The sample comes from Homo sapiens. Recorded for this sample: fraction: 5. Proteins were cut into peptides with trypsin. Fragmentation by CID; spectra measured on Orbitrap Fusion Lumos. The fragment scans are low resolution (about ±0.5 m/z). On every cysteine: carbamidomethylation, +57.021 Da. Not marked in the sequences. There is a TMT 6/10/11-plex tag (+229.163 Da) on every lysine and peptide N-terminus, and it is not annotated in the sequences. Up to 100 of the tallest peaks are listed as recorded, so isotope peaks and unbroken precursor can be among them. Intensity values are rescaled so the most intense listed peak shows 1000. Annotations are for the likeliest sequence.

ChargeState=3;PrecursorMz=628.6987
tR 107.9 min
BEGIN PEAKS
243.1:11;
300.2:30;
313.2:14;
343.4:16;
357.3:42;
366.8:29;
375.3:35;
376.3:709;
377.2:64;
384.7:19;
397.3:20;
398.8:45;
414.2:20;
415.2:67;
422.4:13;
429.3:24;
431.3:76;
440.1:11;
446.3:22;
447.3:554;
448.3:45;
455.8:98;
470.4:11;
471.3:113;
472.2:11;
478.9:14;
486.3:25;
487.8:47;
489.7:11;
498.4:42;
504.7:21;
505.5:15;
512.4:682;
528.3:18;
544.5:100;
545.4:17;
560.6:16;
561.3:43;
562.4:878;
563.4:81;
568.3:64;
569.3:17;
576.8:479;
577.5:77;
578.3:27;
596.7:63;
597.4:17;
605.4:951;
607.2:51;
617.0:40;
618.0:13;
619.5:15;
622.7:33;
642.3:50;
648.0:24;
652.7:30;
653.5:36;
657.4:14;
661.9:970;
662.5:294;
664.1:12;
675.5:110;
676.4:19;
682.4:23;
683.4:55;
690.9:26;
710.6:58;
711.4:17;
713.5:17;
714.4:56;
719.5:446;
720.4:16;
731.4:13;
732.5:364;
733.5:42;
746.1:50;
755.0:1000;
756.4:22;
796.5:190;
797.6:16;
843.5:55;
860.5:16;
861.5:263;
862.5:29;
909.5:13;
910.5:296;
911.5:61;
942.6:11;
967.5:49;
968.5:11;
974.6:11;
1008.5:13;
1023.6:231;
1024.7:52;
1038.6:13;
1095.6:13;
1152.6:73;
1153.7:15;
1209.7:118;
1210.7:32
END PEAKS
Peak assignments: y1 = 376.3 | y2 = 447.3 | y3 = 562.4 | y4 = 675.5 | y5 = 732.5 | y5++ = 366.8 | y6 = 861.5 | y6++ = 431.3 | y7 = 974.6 | y7++ = 487.8 | b3 = 471.3 | b5 = 683.4 | b6 = 796.5 | b7 = 910.5 | b7++ = 455.8 | b8 = 1023.6 | b8++ = 512.4 | b9 = 1152.6 | b9++ = 576.8 | b10 = 1209.7 | b10++ = 605.4 | b11++ = 661.9 | b12++ = 719.5 | b13++ = 755.0 | y2-H2O = 429.3 | y5-H2O = 714.4 | y6-H2O = 843.5 | y3-H2O or y8++ = 544.5 | y1 isotope = 377.2 | y2 isotope = 448.3 | b3 isotope = 472.2 | y3 isotope = 563.4 | y4 isotope = 676.4 | y5 isotope = 733.5 | b6 isotope = 797.6 | y6 isotope = 862.5 | b7 isotope = 911.5 | b8 isotope = 1024.7 | b9 isotope = 1153.7 | b10 isotope = 1210.7
Call: LGAPDINIEGLDAK, probability 0.99
Formula: C78[13C]8H144N18[15N]2O26
Calculated monoisotopic mass: 1883.0770 Da
Mass error: -1.4 ppm
Explained intensity: 84%
Cleavages seen: 10 of 13
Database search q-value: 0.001
Protein match: Neuroblast differentiation-associated protein AHNAK (AHNAK, Q09666)
Protein positions: 5168-5181
Organism: Homo sapiens
Specificity: one end was not made by the enzyme